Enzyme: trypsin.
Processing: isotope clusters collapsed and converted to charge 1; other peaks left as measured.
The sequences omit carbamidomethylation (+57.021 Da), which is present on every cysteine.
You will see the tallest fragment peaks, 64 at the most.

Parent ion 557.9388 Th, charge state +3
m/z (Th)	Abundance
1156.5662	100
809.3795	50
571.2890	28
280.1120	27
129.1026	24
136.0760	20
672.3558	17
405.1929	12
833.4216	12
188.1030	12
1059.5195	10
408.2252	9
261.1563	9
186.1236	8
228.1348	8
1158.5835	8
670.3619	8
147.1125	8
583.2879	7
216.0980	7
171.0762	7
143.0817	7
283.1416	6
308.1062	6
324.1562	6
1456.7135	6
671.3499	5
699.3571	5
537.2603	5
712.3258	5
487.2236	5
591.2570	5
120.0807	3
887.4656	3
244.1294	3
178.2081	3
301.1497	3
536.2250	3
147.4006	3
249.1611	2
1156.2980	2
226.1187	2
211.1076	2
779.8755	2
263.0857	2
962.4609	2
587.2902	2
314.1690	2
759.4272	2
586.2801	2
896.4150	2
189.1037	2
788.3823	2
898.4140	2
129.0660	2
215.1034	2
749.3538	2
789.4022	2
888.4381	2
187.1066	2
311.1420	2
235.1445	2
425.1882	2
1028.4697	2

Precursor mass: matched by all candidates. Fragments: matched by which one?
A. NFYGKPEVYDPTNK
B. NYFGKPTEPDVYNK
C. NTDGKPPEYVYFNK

Option C.

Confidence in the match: confident, 99%
Fragment ions:
imm F 120.0807
y1-H2O 129.1026
imm Y 136.0760
y1 147.1125
int. GK 186.1236
a2 188.1030
b2 216.0980
y2-NH3 244.1294
y2 261.1563
int. DGK 301.1497
int. YF 311.1420
int. PPE 324.1562
y3 408.2252
int. PPEY 487.2236
y4 571.2890
y5 670.3619
y11^2 671.3499
int. PPEYVY 749.3538
y6 833.4216
y7 962.4609
y8 1059.5195
y9 1156.5662
y12 1456.7135